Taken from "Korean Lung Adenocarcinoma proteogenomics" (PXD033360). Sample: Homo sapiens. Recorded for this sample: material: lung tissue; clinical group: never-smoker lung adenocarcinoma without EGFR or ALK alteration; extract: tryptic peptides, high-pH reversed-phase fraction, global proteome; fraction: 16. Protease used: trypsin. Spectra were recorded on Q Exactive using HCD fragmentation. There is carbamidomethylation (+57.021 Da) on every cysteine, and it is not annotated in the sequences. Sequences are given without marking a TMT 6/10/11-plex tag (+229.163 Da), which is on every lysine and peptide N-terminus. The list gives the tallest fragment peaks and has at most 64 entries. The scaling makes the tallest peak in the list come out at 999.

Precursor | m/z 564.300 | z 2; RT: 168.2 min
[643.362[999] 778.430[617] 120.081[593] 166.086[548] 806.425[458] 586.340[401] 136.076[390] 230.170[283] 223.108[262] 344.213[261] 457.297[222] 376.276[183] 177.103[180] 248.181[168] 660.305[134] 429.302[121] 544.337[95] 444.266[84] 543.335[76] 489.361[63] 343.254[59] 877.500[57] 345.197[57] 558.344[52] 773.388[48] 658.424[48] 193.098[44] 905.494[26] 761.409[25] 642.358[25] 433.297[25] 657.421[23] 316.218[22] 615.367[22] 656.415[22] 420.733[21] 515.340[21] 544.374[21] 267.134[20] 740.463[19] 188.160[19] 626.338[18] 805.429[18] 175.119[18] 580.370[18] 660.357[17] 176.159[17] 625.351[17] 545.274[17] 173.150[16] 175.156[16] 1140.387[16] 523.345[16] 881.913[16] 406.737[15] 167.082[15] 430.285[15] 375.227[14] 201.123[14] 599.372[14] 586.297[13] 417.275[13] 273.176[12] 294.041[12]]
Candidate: NLEGYVGF [99%]
Mods: only the fixed ones | Chemical formula: C50[13C]4H79N10[15N]O15 | Cleavages seen: 7 of 7 | Precursor neutral mass: 1126.585 Da | Residues the ladder does not order: none
Peak identities: 120.08 is imm. F, 136.08 is imm. Y, 166.09 is y1+, 223.11 is y2+, 230.17 is tag ion, 316.22 is a1+, 344.21 is b1+, 429.30 is a2+, 457.30 is b2+, 558.34 is a3+, 586.34 is b3+, 615.37 is a4+, 625.35 is b4-H2O+, 626.34 is b4-NH3+, 643.36 is b4+, 778.43 is a5+, 806.43 is b5+, 877.50 is a6+, 905.49 is b6+